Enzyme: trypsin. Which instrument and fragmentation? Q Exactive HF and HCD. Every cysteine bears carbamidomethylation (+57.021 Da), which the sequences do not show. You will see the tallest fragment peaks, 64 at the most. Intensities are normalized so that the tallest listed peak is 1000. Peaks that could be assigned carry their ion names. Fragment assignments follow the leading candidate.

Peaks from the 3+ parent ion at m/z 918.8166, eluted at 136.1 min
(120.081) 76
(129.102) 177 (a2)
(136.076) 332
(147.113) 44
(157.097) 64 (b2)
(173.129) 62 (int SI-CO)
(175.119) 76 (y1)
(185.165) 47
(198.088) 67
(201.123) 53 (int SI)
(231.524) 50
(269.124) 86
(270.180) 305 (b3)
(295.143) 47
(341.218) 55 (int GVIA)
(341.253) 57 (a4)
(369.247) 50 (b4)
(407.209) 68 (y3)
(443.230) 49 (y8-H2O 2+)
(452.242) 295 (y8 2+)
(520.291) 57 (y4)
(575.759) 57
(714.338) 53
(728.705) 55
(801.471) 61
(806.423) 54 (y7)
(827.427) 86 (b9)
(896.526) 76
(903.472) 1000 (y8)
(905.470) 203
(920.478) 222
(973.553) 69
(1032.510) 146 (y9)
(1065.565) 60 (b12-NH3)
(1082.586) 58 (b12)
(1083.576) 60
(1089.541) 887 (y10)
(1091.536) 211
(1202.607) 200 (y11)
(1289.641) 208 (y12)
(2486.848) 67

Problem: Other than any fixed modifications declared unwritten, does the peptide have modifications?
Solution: No, none.

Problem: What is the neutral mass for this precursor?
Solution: With 1.00728 as the proton mass, (m/z − 1.00728) × 3 = 2753.428 Da.

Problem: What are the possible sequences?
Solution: GVLVNSGEAVGVIAAQSIGEPGTQLTMR
Confidence: 0.99